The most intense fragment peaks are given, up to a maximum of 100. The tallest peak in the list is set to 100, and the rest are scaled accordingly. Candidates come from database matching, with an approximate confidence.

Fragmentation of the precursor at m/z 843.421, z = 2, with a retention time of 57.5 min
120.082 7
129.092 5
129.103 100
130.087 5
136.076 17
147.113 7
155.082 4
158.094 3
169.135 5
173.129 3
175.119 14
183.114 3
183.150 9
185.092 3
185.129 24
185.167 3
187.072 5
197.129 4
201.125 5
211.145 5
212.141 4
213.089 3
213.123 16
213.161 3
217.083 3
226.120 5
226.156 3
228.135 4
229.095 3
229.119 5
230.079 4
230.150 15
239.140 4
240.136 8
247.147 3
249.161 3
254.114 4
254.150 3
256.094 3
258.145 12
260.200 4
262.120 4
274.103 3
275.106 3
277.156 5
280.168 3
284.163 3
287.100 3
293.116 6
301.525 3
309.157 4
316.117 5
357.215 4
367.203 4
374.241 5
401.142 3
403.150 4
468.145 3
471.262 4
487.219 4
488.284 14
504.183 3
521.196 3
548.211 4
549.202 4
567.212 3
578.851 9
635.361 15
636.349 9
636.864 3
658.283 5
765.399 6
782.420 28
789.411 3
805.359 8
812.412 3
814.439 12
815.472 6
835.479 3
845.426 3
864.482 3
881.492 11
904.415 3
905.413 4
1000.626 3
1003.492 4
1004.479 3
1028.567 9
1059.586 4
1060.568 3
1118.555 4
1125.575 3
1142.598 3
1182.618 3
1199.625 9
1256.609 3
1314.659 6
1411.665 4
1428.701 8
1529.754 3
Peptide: [Carbamidomethyl]-VTNDGNFVFFNNLK (confidence 85%); else another sequence or form (confidence 15%)
Modifications: carbamidomethylation on the N-terminus
Formula: C77H112N20O23
Share of listed intensity explained: 52%
Backbone bonds with an ion: 13 of 13
Species: Streptomyces peucetius
Neutral mass: 1684.827 Da
Stretches of unproven order: none
Interpreted peaks: y_1 147.113, y_2 260.200, y_3 374.241, y_4 488.284, y_5 635.361, y_6 782.420, y_7 881.492, y_8 1028.567, y_9 1142.598, y_10 1199.625, y_11 1314.659, y_12 1428.701, y_13 1529.754, b_2 258.145, b_4 487.219, b_6 658.283, b_7 805.359, b_8 904.415, y_1-NH3 130.087, y_3-NH3 357.215, y_4-NH3 471.262, y_6-NH3 765.399, y_9-NH3 1125.575, y_10-NH3 1182.618, y_12-NH3 1411.665, b_2-H2O 240.136, a_1 129.103, a_2 230.150, NL internal 228.135, NN internal 229.095, ND internal 230.079, FV internal 247.147, NF internal 262.120, NDG internal 287.100, NDGN internal 401.142, immonium F 120.082, b_8 isotope 905.413

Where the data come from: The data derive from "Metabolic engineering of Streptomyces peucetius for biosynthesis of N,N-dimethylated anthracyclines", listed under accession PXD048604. The sample under study is from Streptomyces peucetius subsp. caesius. Digest: trypsin. Setup: Q Exactive HF, HCD.